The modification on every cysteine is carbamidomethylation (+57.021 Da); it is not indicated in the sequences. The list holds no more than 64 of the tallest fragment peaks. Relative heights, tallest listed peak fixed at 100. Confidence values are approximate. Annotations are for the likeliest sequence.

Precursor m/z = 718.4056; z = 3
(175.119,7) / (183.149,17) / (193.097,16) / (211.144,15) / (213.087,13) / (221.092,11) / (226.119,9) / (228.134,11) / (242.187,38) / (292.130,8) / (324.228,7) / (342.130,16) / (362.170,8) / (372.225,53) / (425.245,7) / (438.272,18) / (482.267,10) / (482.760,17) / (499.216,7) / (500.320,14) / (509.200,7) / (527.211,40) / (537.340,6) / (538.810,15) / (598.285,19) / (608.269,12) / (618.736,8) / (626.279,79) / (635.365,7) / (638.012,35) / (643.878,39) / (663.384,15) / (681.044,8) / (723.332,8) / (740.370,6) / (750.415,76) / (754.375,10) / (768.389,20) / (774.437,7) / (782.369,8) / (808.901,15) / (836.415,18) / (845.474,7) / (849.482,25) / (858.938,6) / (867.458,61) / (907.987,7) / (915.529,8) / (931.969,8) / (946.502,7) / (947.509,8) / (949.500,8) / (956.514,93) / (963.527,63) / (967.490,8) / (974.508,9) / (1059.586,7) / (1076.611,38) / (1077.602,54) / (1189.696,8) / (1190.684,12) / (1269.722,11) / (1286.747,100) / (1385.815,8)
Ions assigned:
internal PI-CO	183.149
internal PI	211.144
internal PD	213.087
internal PQ	226.119
internal LN	228.134
b2	242.187
internal PIL	324.228
internal PDE	342.130
y3	372.225
y7++	425.245
internal PILN	438.272
y8++	482.267
b10++	482.760
y4	500.320
internal PDEGGA	527.211
internal PILNV	537.340
y9++	538.810
y11-NH3++	635.365
y18+++	638.012
y11++	643.878
y5	663.384
y6	750.415
b8	768.389
y7	849.482
b9	867.458
y17++	907.987
b10-H2O	946.502
y18-H2O++	947.509
y18++	956.514
y8	963.527
b11-H2O	1059.586
y9	1076.611
b11	1077.602
y10	1189.696
b12	1190.684
y11-NH3	1269.722
y11	1286.747
y12	1385.815
Top hit: LKPDEGGAVPILNVSYKPQK (confident)
Formula: C98H161N25O29
Cleavages seen: 12 of 19
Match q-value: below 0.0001
Source protein: ATP-binding cassette sub-family E member 1 (H671_3g9711, A0A061I9K1)
Position in protein: 451-470
Precursor neutral mass: 2152.195 Da

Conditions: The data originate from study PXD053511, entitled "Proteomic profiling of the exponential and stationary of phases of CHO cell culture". Organism(s): Cricetulus griseus. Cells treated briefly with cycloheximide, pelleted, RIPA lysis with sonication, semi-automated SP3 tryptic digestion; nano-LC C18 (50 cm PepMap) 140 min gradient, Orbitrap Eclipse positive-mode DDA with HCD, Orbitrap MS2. Conditions of this sample: strain: CHO-K1GS (non-antibody producing); material: cell pellet; medium: CD FortiCHO with 4 mM L-glutamine; treatment: cycloheximide before harvest; dose: 100 µg/ml for 5 min; time: 96 h (exponential phase). The proteins underwent trypsin digestion. Setup: Orbitrap Eclipse, HCD.